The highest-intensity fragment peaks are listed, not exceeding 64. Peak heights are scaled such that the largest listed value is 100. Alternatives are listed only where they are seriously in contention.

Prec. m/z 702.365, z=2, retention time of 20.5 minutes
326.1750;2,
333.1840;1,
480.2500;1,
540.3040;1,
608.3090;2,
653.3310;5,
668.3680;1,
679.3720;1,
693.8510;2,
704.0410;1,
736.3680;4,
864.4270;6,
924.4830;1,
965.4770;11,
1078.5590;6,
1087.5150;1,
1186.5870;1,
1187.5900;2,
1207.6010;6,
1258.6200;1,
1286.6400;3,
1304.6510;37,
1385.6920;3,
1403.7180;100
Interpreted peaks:
326.1750	b_3
333.1840	y_3
480.2500	y_4
540.3040	b_5
608.3090	y_5
668.3680	b_6
693.8510	precursor-NH3^2
736.3680	y_6
864.4270	y_7
924.4830	b_8
965.4770	y_8
1078.5590	y_9
1186.5870	b_10
1187.5900	b_10 M+1
1207.6010	y_10
1286.6400	y_11-H2O
1304.6510	y_11
1403.7180	precursor
Peptide call: VPELTQQQFDAK
Confidence: firm
Calculated mass: 1402.7092 Da | Backbone bonds with an ion: 10 of 11 | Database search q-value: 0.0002

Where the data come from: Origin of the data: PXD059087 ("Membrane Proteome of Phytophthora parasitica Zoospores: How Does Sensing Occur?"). The sample originates from Phytophthora nicotianae. The sample: material: zoospore flagella membrane fraction; time: zoospore stage; medium: V8 liquid medium, then 2% water agar for 7 days, zoospores released in water; extract: membrane-enriched (Mem-PER), SDS-PAGE gel band in-gel tryptic digest. Proteins were subjected to digestion with trypsin. MS/MS acquired on timsTOF Pro.